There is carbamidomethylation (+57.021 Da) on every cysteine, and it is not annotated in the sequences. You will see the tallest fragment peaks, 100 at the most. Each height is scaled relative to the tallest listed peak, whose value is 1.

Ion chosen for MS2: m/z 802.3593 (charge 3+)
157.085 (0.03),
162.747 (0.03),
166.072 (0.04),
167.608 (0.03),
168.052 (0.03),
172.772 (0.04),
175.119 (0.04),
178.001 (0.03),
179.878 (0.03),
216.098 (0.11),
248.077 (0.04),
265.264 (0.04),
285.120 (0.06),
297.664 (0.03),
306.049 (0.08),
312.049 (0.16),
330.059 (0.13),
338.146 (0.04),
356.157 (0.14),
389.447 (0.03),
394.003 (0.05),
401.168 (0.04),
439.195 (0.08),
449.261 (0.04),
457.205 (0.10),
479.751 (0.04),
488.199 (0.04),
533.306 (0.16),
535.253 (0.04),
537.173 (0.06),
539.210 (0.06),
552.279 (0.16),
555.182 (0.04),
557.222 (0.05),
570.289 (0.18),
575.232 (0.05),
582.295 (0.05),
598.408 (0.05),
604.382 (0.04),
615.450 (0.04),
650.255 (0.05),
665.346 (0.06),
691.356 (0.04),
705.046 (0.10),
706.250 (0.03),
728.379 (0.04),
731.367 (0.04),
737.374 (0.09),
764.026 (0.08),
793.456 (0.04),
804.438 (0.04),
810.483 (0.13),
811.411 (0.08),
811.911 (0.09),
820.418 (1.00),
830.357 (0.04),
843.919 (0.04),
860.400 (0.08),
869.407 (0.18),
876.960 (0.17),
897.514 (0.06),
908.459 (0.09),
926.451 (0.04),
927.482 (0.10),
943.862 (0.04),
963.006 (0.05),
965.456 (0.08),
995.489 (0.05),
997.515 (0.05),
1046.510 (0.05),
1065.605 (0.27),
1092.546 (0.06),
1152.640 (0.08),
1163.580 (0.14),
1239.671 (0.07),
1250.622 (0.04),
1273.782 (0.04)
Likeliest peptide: TNS(+79.97)ATLPSSESSPASPDLKLS(+79.97)R (0.98)
PTMs: phosphorylation on S3 and phosphorylation on S21
Theoretical neutral mass: 2404.0560 Da
Precursor mass error: +0.0 ppm
Intensity explained: 62%
Order not shown by the fragments: T1-N2, S3-T5, P7-S11, P13-A14, D17-S21
Ions assigned: {"175.12": "y_1", "216.10": "b_2", "285.12": "b_3-H3PO4", "356.16": "b_4-H3PO4", "401.17": "int PSSE", "449.26": "y_8-H3PO4 2+", "457.21": "b_5-H3PO4", "488.20": "int PSSES", "533.31": "y_10-H3PO4 2+", "537.17": "b_5-H2O", "555.18": "b_5", "570.29": "b_6-H3PO4", "575.23": "int PSSESS", "582.30": "y_10 2+", "598.41": "y_5-H3PO4", "650.26": "b_6-H2O", "728.38": "y_14-H3PO4 2+", "810.48": "y_7-H3PO4", "811.41": "y_6", "820.42": "y_16-H3PO4 2+", "860.40": "y_16-H2O 2+", "869.41": "y_16 2+", "876.96": "y_17-H3PO4 2+", "897.51": "y_8-H3PO4", "908.46": "y_7", "927.48": "y_18-H3PO4 2+", "963.01": "y_19-H3PO4 2+", "995.49": "y_8", "1046.51": "y_20-H3PO4 2+", "1065.61": "y_10-H3PO4", "1152.64": "y_11-H3PO4", "1163.58": "y_10", "1239.67": "y_12-H3PO4", "1250.62": "y_11"}

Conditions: Species listed for the study: Saccharomyces cerevisiae and Homo sapiens. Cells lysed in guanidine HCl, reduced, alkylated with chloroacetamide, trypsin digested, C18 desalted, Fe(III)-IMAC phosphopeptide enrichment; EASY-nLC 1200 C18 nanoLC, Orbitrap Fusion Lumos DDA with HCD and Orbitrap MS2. The mass spectrometer was Orbitrap Fusion Lumos.